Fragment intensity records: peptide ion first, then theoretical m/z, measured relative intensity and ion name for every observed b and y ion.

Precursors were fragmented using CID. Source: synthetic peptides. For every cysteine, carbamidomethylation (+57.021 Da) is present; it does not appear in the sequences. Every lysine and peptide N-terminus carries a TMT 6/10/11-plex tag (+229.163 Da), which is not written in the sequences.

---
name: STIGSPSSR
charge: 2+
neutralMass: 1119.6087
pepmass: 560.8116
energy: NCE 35
MZ: [175.119, 223.622, 262.151, 317.202, 349.183, 352.190, 402.714, 418.250, 446.236, 531.334, 533.268, 588.355, 590.289, 675.387, 703.373, 772.440, 804.421, 859.472, 946.504]
i: [250, 10, 60, 220, 20, 20, 50, 300, 270, 420, 170, 260, 450, 999, 310, 70, 360, 250, 360]
annotation: ["y1", "y4^2+", "y2", "b1", "y3", "y7^2+", "y8^2+", "b2", "y4", "b3", "y5", "b4", "y6", "b5", "y7", "b6", "y8", "b7", "b8"]

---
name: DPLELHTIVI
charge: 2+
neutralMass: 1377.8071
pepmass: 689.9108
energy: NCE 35
MZ: [345.197, 467.763, 518.287, 555.334, 574.829, 582.361, 624.363, 684.377, 797.461, 934.520, 1034.625, 1035.567]
i: [80, 100, 380, 20, 410, 20, 999, 10, 60, 40, 30, 20]
annotation: ["b1", "b6^2+", "b7^2+", "b3", "b8^2+", "y5", "b9^2+", "b4", "b5", "b6", "y9", "b7"]

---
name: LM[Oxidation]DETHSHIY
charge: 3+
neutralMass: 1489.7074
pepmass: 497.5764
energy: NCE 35
MZ: [182.081, 295.165, 328.661, 343.254, 379.185, 432.224, 443.706, 486.737, 490.290, 519.256, 530.253, 574.737, 598.782, 605.317, 655.324, 656.315, 734.359, 757.363, 835.407, 972.466, 1059.498]
i: [150, 178, 55, 14, 178, 55, 356, 96, 27, 82, 55, 14, 999, 178, 753, 110, 96, 41, 41, 27, 14]
annotation: ["y1", "y2", "y5^2+", "b1", "y6^2+", "y3", "y7^2+", "b6^2+", "b2", "y4", "b7^2+", "y9^2+", "b8^2+", "b3", "b9^2+", "y5", "b4", "y6", "b5", "b6", "b7"]

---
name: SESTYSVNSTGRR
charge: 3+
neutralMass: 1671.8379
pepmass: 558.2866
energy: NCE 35
MZ: [175.119, 194.624, 245.148, 288.664, 317.202, 345.686, 388.242, 395.220, 438.736, 446.245, 489.289, 520.268, 533.277, 570.791, 576.321, 614.307, 634.325, 678.829, 690.364, 749.870, 789.433, 797.388, 876.465, 884.420, 983.488, 1097.531, 1184.563, 1342.632]
i: [226, 21, 54, 86, 64, 172, 97, 118, 161, 290, 118, 161, 236, 54, 172, 730, 881, 150, 269, 999, 54, 462, 32, 569, 150, 54, 21, 43]
annotation: ["y1", "y3^2+", "y4^2+", "y5^2+", "b1", "y6^2+", "y3", "y7^2+", "y8^2+", "b2", "y4", "y9^2+", "b3", "y10^2+", "y5", "y11^2+", "b4", "y12^2+", "y6", "b12^2+", "y7", "b5", "y8", "b6", "b7", "b8", "b9", "b11"]

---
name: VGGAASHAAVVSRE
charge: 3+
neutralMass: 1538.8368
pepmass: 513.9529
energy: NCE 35
MZ: [304.162, 329.239, 391.194, 405.227, 434.735, 440.746, 443.282, 476.264, 478.251, 490.262, 525.798, 575.333, 585.356, 589.330, 606.310, 618.849, 660.367, 672.388, 696.899, 731.405, 809.447, 868.464]
i: [20, 20, 350, 769, 170, 999, 60, 519, 60, 290, 180, 80, 150, 360, 20, 30, 779, 440, 20, 549, 10, 10]
annotation: ["y2", "b1", "y3", "b7^2+", "y8^2+", "b8^2+", "b3", "b9^2+", "y9^2+", "y4", "b10^2+", "b11^2+", "b5", "y5", "y13^2+", "b12^2+", "y6", "b6", "b13^2+", "y7", "b7", "y8"]